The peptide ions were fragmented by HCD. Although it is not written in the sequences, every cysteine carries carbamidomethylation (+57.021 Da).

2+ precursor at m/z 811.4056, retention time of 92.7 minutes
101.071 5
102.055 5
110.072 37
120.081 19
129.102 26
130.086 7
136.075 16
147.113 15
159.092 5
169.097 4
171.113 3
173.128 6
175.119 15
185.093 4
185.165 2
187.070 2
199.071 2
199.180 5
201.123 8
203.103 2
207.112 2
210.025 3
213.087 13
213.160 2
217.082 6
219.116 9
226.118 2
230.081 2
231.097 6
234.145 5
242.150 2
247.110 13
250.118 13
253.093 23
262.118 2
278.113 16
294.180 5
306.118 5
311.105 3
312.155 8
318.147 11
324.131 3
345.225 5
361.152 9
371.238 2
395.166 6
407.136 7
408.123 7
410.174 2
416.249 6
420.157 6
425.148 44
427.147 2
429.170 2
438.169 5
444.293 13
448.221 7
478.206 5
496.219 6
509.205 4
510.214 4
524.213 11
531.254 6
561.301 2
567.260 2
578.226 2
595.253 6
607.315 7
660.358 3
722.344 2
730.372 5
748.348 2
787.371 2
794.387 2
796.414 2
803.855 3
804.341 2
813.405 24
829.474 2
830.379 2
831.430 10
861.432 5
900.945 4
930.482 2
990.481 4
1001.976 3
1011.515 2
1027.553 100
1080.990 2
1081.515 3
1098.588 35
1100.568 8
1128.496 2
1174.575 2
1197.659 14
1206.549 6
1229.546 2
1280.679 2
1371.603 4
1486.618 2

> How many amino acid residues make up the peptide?
15 amino acid residues.

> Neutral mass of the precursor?
With 1.00728 as the proton mass, (m/z − 1.00728) × 2 = 1620.797 Da.

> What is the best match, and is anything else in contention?
NYM(ox)VAPVTGNDVGIR
Posterior probability: 0.99
Other candidates: nothing close

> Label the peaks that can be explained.
1027.553 y10+, 425.148 b3+, 1098.588 y11+, 278.113 b2+, 136.075 immonium Y, 175.119 y1+, 1197.659 y12+, 250.118 a2+, 444.293 y4+, 247.110 internal M(ox)V, 524.213 b4+, 318.147 internal M(ox)VA, 831.430 y8+, 361.152 b3-CH4SO+, 219.116 internal M(ox)V-CO, 201.123 internal VT, 408.123 b3-NH3+, 407.136 b3-H2O+, 173.128 internal VT-CO, 531.254 b5-CH4SO+, 595.253 b5+, 496.219 a4+, 345.225 y3+, 169.097 internal AP, 311.105 internal YM(ox), 171.113 internal VA, 410.174 internal YM(ox)V, 567.260 a5+, 578.226 b5-NH3+

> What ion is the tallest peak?
The peak at m/z 1027.553 comes from y10+, that is, the last 10 residues (PVTGNDVGIR), charge 1+.

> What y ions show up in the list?
y1, y3, y4, y8, y10, y11 and y12.

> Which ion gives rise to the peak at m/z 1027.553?
m/z 1027.553, ion y10+, the last 10 residues (PVTGNDVGIR), charge 1+.

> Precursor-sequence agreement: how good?
Calculated m/z: 811.4038; error: +2.3 ppm.